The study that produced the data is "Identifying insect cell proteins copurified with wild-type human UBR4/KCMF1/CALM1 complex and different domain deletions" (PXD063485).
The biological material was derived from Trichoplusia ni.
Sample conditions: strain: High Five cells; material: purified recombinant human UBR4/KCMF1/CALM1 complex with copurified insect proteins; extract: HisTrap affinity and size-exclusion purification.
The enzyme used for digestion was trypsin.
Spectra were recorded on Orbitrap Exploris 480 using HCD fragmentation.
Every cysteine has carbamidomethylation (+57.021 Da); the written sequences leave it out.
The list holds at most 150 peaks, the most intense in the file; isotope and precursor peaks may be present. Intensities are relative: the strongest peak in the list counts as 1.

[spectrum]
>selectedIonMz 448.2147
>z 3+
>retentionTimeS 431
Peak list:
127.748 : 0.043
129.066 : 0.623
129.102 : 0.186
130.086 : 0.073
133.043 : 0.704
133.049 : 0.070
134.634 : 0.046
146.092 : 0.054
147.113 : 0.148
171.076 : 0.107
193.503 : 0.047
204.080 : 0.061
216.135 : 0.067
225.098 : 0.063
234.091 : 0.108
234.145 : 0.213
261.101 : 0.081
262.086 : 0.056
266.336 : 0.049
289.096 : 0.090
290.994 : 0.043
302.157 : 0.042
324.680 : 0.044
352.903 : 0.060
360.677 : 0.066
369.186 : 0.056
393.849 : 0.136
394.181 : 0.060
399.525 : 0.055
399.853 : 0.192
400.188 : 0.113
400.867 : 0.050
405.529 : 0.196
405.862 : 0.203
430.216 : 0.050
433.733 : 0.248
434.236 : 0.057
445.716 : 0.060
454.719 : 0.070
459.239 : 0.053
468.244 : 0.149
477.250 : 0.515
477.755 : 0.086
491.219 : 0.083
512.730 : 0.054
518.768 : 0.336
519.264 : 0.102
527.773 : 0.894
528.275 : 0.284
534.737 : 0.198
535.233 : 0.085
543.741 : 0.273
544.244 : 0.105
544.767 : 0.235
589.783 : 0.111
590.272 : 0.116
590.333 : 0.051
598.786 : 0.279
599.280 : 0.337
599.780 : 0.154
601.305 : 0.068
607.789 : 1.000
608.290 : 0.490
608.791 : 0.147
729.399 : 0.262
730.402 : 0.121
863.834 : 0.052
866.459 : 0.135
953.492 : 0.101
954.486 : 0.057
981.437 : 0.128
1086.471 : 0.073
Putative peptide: GACTSHTRTHSK (near certain)
Mods: only the fixed ones; Formula: C52H87N21O19S; Monoisotopic mass: 1341.6208 Da; Matched intensity: 71%; Bond coverage: 7 of 11; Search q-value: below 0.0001; Protein match: Zinc finger protein Xfin-like (LOC113502147, A0A7E5WG01); Protein positions: 1563-1574; Protein's organism: Trichoplusia ni
Assignments: b2 at 129.066; y1-H2O at 129.102; y1-NH3 at 130.086; immonium C(cam) at 133.043; y1 at 147.113; y2-H2O at 216.135; SH internal at 225.098; CT-CO internal at 234.091; y2 at 234.145; a3 at 261.101; CT internal at 262.086; b3 at 289.096; y10+++ at 405.529; y10+++ isotope at 405.862; y7++ at 433.733; y7++ isotope at 434.236; y8-H2O++ at 468.244; y8++ at 477.250; y8++ isotope at 477.755; y9-H2O++ at 518.768; y9++ at 527.773; y9++ isotope at 528.275; y10-H2O++ at 598.786; y10-NH3++ at 599.280; y10-NH3++ isotope at 599.780; y10++ at 607.789; y10++ isotope at 608.290; y10++ 2nd isotope at 608.791; y6 at 729.399; y6 isotope at 730.402; y7 at 866.459; y8 at 953.492